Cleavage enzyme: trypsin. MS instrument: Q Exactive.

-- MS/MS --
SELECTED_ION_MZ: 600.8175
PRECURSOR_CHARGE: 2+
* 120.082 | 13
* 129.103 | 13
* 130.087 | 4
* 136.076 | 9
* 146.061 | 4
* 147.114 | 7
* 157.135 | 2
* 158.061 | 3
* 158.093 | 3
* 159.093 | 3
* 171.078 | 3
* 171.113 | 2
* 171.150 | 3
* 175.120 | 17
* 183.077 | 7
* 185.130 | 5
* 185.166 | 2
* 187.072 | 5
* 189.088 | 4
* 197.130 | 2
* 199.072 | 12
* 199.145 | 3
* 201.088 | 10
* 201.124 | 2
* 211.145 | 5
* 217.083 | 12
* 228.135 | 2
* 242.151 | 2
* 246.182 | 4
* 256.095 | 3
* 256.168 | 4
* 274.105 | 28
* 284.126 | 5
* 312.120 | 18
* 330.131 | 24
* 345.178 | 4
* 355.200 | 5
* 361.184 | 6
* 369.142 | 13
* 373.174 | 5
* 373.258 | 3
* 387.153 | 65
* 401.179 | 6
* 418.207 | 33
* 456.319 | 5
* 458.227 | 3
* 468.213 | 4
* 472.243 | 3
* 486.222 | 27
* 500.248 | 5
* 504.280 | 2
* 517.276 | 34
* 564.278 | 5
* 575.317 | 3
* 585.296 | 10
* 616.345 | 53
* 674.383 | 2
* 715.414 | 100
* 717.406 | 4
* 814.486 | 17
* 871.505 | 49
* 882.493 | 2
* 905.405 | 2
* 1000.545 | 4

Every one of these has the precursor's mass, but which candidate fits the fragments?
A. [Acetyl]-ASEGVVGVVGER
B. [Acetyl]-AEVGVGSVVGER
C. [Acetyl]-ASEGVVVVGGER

Answer: C
Matches among the b and y ions: 12 for A, 2 for B and 14 for C.

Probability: 0.99
Assigned peaks:
158.093 → y1-NH3
171.150 → internal VV-CO
175.120 → y1
183.077 → b2-H2O
187.072 → internal EG
189.088 → internal SE-CO
199.072 → internal SE-H2O
199.145 → internal VV
201.088 → b2
217.083 → internal SE
256.095 → internal SEG-H2O
256.168 → internal GVV
274.105 → internal SEG
312.120 → b3-H2O
330.131 → b3
361.184 → y3
369.142 → b4-H2O
373.174 → internal SEGV
387.153 → b4
401.179 → y4-NH3
418.207 → y4
458.227 → a5
468.213 → b5-H2O
486.222 → b5
500.248 → y5-NH3
517.276 → y5
585.296 → b6
616.345 → y6
715.414 → y7
814.486 → y8
871.505 → y9
1000.545 → y10